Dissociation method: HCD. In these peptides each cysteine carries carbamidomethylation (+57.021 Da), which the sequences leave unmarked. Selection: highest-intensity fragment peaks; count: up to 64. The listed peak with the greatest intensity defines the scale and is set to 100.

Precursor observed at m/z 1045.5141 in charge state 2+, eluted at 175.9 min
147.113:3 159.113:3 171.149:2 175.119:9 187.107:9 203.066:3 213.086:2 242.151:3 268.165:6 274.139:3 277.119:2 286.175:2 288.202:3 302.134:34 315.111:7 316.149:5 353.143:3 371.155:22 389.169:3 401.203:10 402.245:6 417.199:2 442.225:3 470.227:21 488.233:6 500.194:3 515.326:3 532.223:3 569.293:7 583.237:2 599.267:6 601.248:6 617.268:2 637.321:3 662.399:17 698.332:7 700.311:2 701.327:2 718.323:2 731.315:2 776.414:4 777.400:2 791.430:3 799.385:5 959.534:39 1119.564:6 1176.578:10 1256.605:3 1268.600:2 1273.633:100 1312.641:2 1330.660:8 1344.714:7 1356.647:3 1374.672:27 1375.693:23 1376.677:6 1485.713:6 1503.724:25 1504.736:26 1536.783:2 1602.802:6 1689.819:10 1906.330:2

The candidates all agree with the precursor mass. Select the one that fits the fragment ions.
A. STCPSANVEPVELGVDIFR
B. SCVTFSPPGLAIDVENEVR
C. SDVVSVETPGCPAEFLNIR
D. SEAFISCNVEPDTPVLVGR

Answer: C (SDVVSVETPGCPAEFLNIR).

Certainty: 99%
Peak labels: 1273.633 (y11) | 959.534 (y8) | 302.134 (b3) | 1374.672 (y12) | 1504.736 (y13 13C) | 1503.724 (y13) | 470.227 (b5-H2O) | 662.399 (y5) | 401.203 (b4) | 1176.578 (y10) | 1689.819 (y15) | 187.107 (int VS) | 175.119 (y1) | 315.111 (int PGC) | 569.293 (b6-H2O) | 698.332 (b7-H2O) | 1602.802 (y14) | 488.233 (b5) | 1119.564 (y9) | 268.165 (int VVS-H2O) | 1485.713 (y13-H2O) | 402.245 (y3) | 799.385 (b8-H2O) | 316.149 (int SVE) | 515.326 (y4) | 159.113 (int VS-CO) | 791.430 (y6) | 1256.605 (y11-NH3) | 203.066 (b2) | 637.321 (y11(2+)) | 274.139 (a3) | 288.202 (y2) | 417.199 (int SVET) | 277.119 (int EF) | 286.175 (int VVS)